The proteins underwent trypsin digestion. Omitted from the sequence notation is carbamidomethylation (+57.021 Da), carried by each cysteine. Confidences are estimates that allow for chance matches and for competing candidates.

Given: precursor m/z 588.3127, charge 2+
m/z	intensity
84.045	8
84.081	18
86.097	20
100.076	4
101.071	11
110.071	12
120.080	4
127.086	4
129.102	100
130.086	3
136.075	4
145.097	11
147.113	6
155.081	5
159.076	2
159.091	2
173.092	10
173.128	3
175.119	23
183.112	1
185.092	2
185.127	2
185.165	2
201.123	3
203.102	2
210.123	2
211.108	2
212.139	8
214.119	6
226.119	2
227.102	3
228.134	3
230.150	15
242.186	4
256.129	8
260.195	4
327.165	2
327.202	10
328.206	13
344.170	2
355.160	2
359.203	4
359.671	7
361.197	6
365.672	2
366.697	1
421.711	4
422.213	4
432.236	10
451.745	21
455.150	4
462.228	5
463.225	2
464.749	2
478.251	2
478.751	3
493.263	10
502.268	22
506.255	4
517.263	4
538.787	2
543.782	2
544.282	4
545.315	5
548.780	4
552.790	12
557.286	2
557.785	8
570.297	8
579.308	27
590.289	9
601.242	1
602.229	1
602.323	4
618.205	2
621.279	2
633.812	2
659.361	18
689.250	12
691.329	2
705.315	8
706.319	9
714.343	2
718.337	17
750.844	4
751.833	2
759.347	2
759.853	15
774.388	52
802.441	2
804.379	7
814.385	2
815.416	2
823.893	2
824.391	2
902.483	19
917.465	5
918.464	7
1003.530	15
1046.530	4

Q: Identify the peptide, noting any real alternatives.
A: ATTKDNLAWR (very strong, 99%)

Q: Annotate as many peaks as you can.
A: y1 = 175.119 | y2 = 361.197 | y3 = 432.236 | y4 = 545.315 | y5 = 659.361 | y6 = 774.388 | y7 = 902.483 | y7++ = 451.745 | y8 = 1003.530 | y8++ = 502.268 | y9++ = 552.790 | b2 = 173.092 | b5 = 517.263 | y2-NH3 = 344.170 | y8-H2O++ = 493.263 | y9-H2O++ = 543.782 | y9-NH3++ = 544.282 | b2-H2O = 155.081 | b3-H2O = 256.129 | a2 = 145.097 | parent-H2O++ = 579.308 | internal TT-H2O = 185.092 | internal LA = 185.127 | internal TT = 203.102 | internal TK-H2O = 212.139 | internal NL = 228.134 | internal TK = 230.150 | imm(K-NH3) = 84.081 | imm(L/I) = 86.097 | imm(W) = 159.091

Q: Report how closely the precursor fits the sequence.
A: Expected m/z 588.3120; deviation +1.2 ppm.

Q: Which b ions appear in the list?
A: b2 and b5.

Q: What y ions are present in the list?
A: y1, y2, y3, y4, y5, y6, y7, y8 and y9.

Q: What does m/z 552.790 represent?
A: That peak, m/z 552.790, is y9++: the last 9 residues (TTKDNLAWR), charge 2+.